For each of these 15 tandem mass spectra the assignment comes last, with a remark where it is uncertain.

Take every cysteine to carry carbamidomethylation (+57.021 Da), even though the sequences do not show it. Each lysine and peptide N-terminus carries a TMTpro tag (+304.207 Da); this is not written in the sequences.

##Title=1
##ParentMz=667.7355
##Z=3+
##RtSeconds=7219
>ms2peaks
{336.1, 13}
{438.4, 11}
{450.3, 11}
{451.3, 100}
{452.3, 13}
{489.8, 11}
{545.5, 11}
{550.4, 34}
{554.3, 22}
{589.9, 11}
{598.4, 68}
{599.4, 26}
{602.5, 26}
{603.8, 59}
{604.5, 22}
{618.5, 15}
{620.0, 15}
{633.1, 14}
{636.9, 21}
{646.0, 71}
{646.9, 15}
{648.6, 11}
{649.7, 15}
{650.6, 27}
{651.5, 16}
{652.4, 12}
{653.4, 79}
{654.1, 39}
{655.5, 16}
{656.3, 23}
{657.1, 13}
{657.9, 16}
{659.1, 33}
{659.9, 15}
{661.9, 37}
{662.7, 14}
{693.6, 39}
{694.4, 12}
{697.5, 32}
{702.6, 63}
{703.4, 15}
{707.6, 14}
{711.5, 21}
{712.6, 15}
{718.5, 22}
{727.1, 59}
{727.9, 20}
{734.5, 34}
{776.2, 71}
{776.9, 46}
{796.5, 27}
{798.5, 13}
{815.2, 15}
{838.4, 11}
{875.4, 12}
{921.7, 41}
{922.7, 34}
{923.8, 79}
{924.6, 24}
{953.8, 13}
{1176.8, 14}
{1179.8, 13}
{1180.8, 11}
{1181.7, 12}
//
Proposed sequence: RVSVELTNSLFK (0.98)
Annotation: b5^2+ at 438.4; y1 at 451.3; y1 iso1 at 452.3; b7^2+ at 545.5; y2 at 598.4; y2 iso1 at 599.4; b8^2+ at 602.5; b9-H2O^2+ at 636.9; b9^2+ at 646.0; precursor-H2O^3+ at 661.9; b10-H2O^2+ or y3-H2O at 693.6; b10^2+ at 702.6; y3 at 711.5; a4 at 718.5; b11^2+ at 776.2; y4 at 798.5; b5 at 875.4

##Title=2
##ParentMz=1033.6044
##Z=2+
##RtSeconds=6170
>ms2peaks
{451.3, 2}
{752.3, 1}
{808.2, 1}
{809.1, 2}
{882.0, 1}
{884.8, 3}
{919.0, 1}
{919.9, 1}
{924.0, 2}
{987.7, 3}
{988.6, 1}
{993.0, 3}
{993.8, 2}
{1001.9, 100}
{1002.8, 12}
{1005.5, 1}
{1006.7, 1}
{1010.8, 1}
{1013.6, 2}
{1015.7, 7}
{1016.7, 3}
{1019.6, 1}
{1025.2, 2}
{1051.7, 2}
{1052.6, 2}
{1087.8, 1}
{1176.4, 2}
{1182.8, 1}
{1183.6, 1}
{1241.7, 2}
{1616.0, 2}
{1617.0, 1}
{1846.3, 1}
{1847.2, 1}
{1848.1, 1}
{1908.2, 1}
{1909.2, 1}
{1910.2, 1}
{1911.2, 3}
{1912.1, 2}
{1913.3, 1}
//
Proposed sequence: FKMPEM[Oxidation]NIK (0.90)
Annotation: b2 at 884.8; a3 at 987.7; b3 at 1015.7; b3 iso1 at 1016.7; y6 at 1051.7; y6 iso1 at 1052.6

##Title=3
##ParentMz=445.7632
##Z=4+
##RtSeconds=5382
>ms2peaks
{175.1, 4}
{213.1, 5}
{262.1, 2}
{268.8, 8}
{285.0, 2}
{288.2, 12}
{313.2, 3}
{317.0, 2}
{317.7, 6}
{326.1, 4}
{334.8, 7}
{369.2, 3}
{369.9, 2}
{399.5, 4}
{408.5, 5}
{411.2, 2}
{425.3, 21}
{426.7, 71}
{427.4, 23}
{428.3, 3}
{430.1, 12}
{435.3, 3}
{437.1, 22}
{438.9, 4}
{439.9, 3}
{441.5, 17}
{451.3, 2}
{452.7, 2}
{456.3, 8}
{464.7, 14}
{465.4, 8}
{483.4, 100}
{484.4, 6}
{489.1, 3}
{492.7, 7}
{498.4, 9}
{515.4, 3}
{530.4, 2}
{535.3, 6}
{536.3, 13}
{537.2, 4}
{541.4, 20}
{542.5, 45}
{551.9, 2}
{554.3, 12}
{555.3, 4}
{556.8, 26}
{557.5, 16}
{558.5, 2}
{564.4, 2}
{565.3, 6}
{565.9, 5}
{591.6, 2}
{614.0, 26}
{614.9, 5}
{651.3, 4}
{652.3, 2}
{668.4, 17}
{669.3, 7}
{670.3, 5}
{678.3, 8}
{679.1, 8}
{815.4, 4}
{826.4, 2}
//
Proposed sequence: KDIFNEHLR (0.99)
Annotation: y1 at 175.1; y2 at 288.2; y5^2+ at 334.8; y3 at 425.3; b2^2+ at 426.7; precursor-H2O^4+ at 441.5; y7^2+ at 464.7; b3^2+ at 483.4; b7^3+ at 498.4; b8^3+ or y4-H2O at 536.3; y4 at 554.3; y4 iso1 at 555.3; b4^2+ at 556.8; b5^2+ at 614.0; y5 at 668.4; y5 iso1 at 669.3; b6^2+ at 678.3; y6 at 815.4

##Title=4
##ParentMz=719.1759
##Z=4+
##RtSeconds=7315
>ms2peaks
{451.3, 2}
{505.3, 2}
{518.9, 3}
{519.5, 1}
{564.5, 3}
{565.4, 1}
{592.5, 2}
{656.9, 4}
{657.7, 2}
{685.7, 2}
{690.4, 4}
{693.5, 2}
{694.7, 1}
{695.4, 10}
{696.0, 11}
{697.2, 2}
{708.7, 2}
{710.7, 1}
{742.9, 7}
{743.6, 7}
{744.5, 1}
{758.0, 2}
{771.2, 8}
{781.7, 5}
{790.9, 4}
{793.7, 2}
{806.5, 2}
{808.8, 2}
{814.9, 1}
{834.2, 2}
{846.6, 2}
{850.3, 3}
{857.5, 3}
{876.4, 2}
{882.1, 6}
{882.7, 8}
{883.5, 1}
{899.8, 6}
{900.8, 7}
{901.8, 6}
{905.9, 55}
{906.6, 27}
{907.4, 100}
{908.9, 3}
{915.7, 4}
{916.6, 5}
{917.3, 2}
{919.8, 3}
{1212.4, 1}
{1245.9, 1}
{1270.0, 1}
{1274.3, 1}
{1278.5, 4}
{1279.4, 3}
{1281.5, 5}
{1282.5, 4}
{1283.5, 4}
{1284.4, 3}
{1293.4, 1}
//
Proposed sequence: AEVKFEGDTLVNRIELK (0.99)
Annotation: y1 at 451.3; b4^2+ at 518.9; y2 at 564.5; y2 iso1 at 565.4; b6^2+ at 656.9; y3 at 693.5; y9^2+ at 695.4; b8^2+ at 742.9; y11^2+ at 781.7; b10^2+ at 850.3; b11^2+ at 899.8; y13^2+ at 919.8

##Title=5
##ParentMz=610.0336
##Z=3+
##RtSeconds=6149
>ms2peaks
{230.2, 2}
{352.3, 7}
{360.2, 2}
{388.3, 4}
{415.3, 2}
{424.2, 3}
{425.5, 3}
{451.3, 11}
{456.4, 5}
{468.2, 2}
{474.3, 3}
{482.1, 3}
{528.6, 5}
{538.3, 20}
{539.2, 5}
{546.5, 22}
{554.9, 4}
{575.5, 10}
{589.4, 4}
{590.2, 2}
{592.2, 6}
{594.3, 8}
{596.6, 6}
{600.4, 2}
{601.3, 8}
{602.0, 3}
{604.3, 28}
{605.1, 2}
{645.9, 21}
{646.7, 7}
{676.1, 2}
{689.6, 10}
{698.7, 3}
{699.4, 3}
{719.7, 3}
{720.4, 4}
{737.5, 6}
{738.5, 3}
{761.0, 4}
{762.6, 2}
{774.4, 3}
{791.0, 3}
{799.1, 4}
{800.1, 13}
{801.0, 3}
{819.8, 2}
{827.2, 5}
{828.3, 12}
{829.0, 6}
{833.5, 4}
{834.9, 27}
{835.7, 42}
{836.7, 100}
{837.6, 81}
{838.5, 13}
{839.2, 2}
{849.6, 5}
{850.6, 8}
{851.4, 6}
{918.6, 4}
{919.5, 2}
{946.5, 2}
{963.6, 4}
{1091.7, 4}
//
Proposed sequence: RLEFLQQASK (0.99)
Annotation: y1 at 451.3; y2 at 538.3; y2 iso1 at 539.2; b6^2+ or a2 at 546.5; precursor-H2O^3+ at 604.3; b8^2+ at 645.9; b9^2+ at 689.6; y4 at 737.5; y4 iso1 at 738.5; b4 at 850.6; b5 at 963.6; b6 at 1091.7

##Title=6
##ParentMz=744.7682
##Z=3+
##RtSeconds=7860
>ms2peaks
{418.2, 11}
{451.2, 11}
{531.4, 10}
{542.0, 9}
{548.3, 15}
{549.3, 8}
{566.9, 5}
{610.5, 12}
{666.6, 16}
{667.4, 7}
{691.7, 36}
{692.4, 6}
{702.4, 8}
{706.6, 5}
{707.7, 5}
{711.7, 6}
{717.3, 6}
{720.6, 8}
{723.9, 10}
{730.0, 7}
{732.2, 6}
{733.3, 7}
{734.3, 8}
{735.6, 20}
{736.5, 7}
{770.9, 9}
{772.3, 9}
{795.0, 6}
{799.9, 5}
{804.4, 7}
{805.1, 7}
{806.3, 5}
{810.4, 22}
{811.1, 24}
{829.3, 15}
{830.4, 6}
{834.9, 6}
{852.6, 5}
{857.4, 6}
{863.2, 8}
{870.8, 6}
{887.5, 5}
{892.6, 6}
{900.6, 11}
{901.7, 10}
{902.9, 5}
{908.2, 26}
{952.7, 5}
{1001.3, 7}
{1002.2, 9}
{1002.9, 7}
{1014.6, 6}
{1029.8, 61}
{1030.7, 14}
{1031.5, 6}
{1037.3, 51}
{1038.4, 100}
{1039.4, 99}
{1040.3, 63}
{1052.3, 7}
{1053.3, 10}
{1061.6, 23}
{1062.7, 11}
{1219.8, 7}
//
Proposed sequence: LTFYALSAPEKLDR (0.99)
Annotation: b1 at 418.2; y6^2+ at 531.4; b7-H2O^2+ at 542.0; y7^2+ at 566.9; y8^2+ at 610.5; b3 or y9^2+ at 666.6; y10^2+ at 702.4; b4 at 829.3; b4 iso1 at 830.4; y12^2+ at 857.4; b5 at 900.6; y13^2+ at 908.2; b13^2+ at 1029.8; y6 at 1061.6; y6 iso1 at 1062.7; y8 at 1219.8

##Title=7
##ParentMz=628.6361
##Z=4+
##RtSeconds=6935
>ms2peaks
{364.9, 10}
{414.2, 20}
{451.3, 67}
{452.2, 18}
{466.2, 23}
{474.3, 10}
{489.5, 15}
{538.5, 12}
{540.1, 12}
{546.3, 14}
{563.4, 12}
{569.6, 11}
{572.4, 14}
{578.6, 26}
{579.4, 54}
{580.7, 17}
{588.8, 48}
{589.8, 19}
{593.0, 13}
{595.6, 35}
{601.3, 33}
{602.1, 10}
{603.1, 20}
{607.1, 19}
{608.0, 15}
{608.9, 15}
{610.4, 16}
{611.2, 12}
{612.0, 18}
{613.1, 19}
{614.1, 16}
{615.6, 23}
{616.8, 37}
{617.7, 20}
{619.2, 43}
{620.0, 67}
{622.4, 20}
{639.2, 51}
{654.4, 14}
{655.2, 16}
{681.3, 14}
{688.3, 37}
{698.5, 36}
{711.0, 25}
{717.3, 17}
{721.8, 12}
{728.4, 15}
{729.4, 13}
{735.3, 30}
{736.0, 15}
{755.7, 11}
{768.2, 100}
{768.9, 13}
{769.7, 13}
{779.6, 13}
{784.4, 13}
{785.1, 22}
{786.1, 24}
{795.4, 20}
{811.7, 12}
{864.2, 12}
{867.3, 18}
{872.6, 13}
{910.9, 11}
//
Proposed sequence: IIDKTQLNPTSLQK (0.99)
Annotation: y1 at 451.3; y1 iso1 at 452.2; b4^2+ at 540.1; y7^2+ at 546.3; y2 at 579.4; y8^2+ at 603.1; b7^2+ at 711.0; b8^2+ at 768.2; y4 at 779.6; b10^2+ at 867.3; b11^2+ at 910.9

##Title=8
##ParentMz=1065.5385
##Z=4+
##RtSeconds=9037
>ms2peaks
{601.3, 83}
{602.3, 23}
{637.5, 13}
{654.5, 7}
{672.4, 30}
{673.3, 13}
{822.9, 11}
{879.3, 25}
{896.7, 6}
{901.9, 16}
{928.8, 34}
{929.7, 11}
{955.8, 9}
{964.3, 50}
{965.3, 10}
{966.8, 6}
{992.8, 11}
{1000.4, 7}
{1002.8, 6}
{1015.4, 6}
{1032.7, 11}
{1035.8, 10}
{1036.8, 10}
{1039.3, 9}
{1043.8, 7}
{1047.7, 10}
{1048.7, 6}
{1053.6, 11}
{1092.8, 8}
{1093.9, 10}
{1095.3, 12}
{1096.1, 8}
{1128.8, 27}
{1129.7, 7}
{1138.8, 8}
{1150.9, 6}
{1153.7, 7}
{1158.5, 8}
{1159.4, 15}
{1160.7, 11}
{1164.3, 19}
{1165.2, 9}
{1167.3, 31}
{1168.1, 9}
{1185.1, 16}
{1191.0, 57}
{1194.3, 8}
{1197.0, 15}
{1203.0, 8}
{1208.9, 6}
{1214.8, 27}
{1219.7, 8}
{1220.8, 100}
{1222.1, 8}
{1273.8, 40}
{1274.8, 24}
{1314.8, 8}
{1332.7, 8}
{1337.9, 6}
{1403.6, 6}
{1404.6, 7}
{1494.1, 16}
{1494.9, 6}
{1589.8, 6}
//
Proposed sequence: IENATQAQLPCLLVAGSGGAADCLAETLEDTLAPGSGGAR (0.90)
Annotation: y7 at 601.3; y7 iso1 at 602.3; y8 at 672.4; y8 iso1 at 673.3; b14^2+ at 928.8; b15^2+ at 964.3; y20^2+ at 1002.8; b7 at 1032.7; y23^2+ at 1095.3; b20^2+ at 1128.8; y24^2+ at 1138.8; b8 at 1160.7; b21^2+ at 1164.3; y25^2+ at 1167.3; y26^2+ at 1203.0; b22^2+ at 1222.1; b9 at 1273.8; b9 iso1 at 1274.8; y31^2+ at 1494.1

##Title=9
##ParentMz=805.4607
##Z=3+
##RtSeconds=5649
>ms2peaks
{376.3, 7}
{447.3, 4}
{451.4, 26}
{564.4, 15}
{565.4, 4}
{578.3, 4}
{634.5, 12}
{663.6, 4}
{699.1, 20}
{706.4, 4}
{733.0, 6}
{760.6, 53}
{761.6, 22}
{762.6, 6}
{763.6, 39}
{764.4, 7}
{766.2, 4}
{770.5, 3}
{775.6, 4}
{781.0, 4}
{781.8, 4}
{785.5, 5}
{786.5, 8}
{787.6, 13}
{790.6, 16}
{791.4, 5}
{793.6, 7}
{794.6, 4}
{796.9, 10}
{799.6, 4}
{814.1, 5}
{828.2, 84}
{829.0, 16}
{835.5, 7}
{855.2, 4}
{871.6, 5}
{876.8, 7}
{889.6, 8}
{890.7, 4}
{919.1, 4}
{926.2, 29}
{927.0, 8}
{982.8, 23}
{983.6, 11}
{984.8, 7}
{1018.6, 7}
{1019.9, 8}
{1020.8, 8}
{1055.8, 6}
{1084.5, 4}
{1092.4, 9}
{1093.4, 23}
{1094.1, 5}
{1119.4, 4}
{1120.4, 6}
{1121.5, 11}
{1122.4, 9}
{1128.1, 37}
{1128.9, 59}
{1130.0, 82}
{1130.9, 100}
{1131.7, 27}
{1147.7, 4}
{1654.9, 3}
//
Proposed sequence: AAMQEKEEEPVIK (0.99)
Annotation: b1 at 376.3; b2 at 447.3; y1 at 451.4; y2 at 564.4; y2 iso1 at 565.4; b3 at 578.3; b6^2+ at 634.5; y3 at 663.6; b7^2+ at 699.1; b4 at 706.4; y4 at 760.6; y4 iso1 at 761.6; b8^2+ at 763.6; y8^2+ at 790.6; precursor-H2O^3+ at 799.6; b9^2+ at 828.2; b5 at 835.5; y9^2+ at 855.2; y5-H2O at 871.6; b10^2+ at 876.8; y5 at 889.6; y5 iso1 at 890.7; y10^2+ at 919.1; b11^2+ at 926.2; b12^2+ at 982.8; y6 at 1018.6; y12^2+ at 1019.9; y7 at 1147.7; b9 at 1654.9

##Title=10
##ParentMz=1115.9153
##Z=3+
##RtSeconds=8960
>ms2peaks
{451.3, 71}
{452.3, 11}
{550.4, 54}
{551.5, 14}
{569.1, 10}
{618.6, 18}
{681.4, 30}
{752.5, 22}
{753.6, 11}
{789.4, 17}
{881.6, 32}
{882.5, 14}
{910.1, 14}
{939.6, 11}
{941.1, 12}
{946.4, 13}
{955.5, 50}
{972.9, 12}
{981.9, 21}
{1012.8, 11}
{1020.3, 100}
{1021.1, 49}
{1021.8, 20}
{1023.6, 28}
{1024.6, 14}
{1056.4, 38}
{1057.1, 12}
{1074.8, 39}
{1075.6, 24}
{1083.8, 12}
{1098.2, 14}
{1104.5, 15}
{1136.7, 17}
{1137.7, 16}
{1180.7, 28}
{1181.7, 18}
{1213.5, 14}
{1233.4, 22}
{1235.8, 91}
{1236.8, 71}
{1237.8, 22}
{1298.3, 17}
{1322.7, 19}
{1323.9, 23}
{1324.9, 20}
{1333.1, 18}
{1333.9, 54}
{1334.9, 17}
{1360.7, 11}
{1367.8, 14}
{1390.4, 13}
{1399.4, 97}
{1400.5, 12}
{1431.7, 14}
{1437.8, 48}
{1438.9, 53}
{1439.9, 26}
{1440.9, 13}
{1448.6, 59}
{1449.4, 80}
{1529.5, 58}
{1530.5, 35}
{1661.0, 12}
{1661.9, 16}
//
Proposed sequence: NEIQSFLVSDPENTTWADIEAMVK (0.99)
Annotation: y1 at 451.3; y1 iso1 at 452.3; y2 at 550.4; y2 iso1 at 551.5; b8^2+ at 618.6; y3 at 681.4; y4 at 752.5; y4 iso1 at 753.6; b4 at 789.4; y5 at 881.6; y5 iso1 at 882.5; y15^2+ at 1012.8; b6 at 1023.6; b6 iso1 at 1024.6; y16^2+ at 1056.4; b16-H2O^2+ at 1074.8; b16^2+ at 1083.8; b7 at 1136.7; y8 at 1180.7; y8 iso1 at 1181.7; b19^2+ at 1233.4; y19^2+ or b8 at 1235.8; b9 at 1322.7; b21^2+ at 1333.1; b10 at 1437.8; b10 iso1 at 1438.9; b23^2+ at 1448.6

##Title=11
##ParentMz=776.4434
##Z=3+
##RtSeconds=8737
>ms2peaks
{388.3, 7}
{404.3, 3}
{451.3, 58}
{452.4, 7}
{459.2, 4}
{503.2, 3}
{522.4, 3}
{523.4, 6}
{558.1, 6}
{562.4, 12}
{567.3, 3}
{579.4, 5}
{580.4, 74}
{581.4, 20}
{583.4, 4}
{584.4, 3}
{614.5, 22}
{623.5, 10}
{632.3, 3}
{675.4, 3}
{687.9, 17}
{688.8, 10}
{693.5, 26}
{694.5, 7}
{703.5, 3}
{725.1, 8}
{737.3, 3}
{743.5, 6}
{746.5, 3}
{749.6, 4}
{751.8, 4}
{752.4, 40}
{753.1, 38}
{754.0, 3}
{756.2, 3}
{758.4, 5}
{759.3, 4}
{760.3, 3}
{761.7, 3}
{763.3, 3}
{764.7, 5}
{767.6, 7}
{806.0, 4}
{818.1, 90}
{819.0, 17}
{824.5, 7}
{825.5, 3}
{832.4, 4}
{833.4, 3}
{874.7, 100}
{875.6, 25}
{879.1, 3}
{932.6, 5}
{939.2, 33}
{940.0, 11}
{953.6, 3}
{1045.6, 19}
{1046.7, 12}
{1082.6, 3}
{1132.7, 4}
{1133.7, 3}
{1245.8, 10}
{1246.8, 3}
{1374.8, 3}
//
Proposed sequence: VLQTADISIEEMIEK (0.99)
Annotation: b1 at 404.3; y1 at 451.3; y1 iso1 at 452.4; b7^2+ at 523.4; y2-H2O at 562.4; y2 at 580.4; y2 iso1 at 581.4; b9-H2O^2+ at 614.5; b9^2+ at 623.5; y3-H2O at 675.4; b10^2+ at 687.9; y3 at 693.5; y3 iso1 at 694.5; b4 at 746.5; b11^2+ at 752.4; y10^2+ at 756.2; b12^2+ at 818.1; y4 at 824.5; y4 iso1 at 825.5; b13^2+ at 874.7; b6 at 932.6; b14^2+ at 939.2; b7 at 1045.6; b7 iso1 at 1046.7; y6 at 1082.6; b8 at 1132.7; b8 iso1 at 1133.7; b9 at 1245.8; b9 iso1 at 1246.8; b10 at 1374.8

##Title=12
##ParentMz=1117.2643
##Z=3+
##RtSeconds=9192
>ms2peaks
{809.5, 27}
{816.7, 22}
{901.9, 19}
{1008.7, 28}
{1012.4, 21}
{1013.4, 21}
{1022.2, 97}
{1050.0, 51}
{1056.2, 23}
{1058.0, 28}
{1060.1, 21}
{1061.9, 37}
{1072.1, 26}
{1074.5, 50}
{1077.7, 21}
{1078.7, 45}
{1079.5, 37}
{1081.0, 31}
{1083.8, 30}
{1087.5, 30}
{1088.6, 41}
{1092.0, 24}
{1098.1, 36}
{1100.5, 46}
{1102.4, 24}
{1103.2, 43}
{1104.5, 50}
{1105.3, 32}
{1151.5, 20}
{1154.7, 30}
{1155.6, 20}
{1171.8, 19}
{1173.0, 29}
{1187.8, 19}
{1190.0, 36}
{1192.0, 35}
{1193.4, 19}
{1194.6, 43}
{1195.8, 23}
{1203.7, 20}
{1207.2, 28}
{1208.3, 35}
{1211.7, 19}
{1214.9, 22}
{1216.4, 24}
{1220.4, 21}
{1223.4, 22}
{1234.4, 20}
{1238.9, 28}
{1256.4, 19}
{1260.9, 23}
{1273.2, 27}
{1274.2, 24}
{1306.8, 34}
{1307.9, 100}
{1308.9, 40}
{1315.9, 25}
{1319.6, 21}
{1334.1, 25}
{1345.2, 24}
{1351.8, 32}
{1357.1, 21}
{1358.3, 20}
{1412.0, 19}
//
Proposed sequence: SGLLWFWLPNIGFSSSVDETGVDSK (0.60)
Annotation: y5 at 809.5; b6 at 1008.7; y17^2+ at 1022.2; y18^2+ at 1078.7; y8 at 1154.7; y8 iso1 at 1155.6; y19^2+ at 1171.8; b7 at 1194.6; b8 at 1307.9; b8 iso1 at 1308.9

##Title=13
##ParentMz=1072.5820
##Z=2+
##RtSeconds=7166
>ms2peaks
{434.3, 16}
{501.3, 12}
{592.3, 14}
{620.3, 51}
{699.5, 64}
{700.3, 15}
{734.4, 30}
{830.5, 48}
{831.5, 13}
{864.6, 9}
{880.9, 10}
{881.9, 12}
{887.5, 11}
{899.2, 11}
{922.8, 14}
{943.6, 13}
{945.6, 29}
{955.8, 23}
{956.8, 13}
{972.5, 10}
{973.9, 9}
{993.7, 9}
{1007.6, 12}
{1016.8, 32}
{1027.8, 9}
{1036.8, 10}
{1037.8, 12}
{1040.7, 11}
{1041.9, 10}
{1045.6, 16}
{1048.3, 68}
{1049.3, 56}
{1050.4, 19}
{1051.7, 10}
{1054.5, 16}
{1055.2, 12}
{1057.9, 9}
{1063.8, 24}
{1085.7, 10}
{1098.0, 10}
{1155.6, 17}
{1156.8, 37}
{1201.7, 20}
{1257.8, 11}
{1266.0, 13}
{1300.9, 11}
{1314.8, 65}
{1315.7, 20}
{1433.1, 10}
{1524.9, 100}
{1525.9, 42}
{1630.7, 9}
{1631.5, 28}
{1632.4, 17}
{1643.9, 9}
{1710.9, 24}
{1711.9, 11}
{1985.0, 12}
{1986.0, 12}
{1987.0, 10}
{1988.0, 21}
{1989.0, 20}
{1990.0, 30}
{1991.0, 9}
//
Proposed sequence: EGEPIGTNVISIEAASPR (0.90)
Annotation: b1 at 434.3; y5 at 501.3; a3 at 592.3; b3 at 620.3; b4-H2O at 699.5; b4-H2O iso1 at 700.3; y8 or b5 at 830.5; b6 at 887.5; y9 at 943.6; precursor-H2O^2+ at 1063.8; b8-NH3 at 1085.7; y11 at 1156.8; b9 at 1201.7; y12 at 1257.8; y13 at 1314.8; y13 iso1 at 1315.7; y15 at 1524.9; y15 iso1 at 1525.9; b13 at 1643.9; y17 at 1710.9; y17 iso1 at 1711.9

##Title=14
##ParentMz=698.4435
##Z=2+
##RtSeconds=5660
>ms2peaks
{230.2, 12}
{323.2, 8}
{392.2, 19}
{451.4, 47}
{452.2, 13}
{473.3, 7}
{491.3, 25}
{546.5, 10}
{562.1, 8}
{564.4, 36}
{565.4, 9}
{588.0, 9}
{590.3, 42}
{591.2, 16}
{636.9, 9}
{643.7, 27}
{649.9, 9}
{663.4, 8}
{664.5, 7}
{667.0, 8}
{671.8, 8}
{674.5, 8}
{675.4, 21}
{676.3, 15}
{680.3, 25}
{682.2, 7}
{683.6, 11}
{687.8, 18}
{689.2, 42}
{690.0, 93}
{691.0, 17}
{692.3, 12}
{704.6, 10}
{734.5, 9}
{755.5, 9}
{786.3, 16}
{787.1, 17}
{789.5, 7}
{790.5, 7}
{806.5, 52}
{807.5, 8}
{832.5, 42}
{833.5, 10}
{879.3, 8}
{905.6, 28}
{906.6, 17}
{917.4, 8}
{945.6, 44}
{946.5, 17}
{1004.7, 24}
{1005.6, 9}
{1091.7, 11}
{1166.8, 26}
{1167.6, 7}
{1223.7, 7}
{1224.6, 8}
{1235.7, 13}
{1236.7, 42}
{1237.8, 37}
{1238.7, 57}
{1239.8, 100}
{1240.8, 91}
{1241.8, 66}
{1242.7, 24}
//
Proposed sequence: SVVNQLK (0.99)
Annotation: b1 at 392.2; y1 at 451.4; y1 iso1 at 452.2; b2-H2O at 473.3; b2 at 491.3; y2-H2O at 546.5; y2 at 564.4; y2 iso1 at 565.4; b3 at 590.3; b3 iso1 at 591.2; y3-H2O at 674.5; y3-NH3 at 675.4; precursor-H2O^2+ at 689.2; b4 at 704.6; y4-NH3 at 789.5; y4 at 806.5; y4 iso1 at 807.5; b5 at 832.5; b5 iso1 at 833.5; y5 at 905.6; y5 iso1 at 906.6; b6 at 945.6; b6 iso1 at 946.5; y6 at 1004.7; y6 iso1 at 1005.6

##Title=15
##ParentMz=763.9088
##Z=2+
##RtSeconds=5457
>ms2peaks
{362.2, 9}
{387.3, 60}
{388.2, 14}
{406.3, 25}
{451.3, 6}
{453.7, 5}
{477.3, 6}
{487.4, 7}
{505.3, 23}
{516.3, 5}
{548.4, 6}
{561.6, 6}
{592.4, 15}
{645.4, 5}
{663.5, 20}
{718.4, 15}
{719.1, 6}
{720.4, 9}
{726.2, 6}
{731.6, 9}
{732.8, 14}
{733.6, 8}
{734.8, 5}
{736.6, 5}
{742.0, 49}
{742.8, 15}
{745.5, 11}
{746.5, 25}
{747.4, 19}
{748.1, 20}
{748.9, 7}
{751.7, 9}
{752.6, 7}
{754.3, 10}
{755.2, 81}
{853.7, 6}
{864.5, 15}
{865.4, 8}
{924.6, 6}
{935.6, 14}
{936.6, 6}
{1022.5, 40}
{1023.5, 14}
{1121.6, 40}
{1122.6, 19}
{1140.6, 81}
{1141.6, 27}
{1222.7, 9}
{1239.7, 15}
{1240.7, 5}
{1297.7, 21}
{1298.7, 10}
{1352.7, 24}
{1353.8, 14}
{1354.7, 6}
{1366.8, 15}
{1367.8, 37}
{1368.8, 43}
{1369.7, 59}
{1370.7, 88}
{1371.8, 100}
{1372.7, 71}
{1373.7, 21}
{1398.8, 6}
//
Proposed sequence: TVSATCTDVLR (0.99)
Annotation: y3 at 387.3; y3 iso1 at 388.2; b1 at 406.3; a2 at 477.3; b2-H2O at 487.4; b2 at 505.3; y10^2+ at 561.6; b3 at 592.4; b4-H2O at 645.4; b4 at 663.5; b5-H2O at 746.5; precursor-H2O^2+ at 755.2; y7 at 864.5; y7 iso1 at 865.4; b6 at 924.6; y8 at 935.6; y8 iso1 at 936.6; y9 at 1022.5; y9 iso1 at 1023.5; y10 at 1121.6; b8 at 1140.6; b8 iso1 at 1141.6; b9 at 1239.7; b9 iso1 at 1240.7; b10 at 1352.7; b10 iso1 at 1353.8

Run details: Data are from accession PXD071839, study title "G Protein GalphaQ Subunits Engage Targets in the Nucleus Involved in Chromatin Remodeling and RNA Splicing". Species sampled: Homo sapiens. Experimental condition: strain: HEK293A; material: cells; extract: streptavidin pulldown of biotinylated proteins; multiplexed conditions: Galphaq(Q209L)-TurboID, Galphaq(wild type)-TurboID, TurboID-CaaX control. The proteins had been digested by trypsin. The measurements used Orbitrap Fusion as the mass spectrometer and CID for fragmentation. Expect fragment mass errors of up to 0.5 m/z.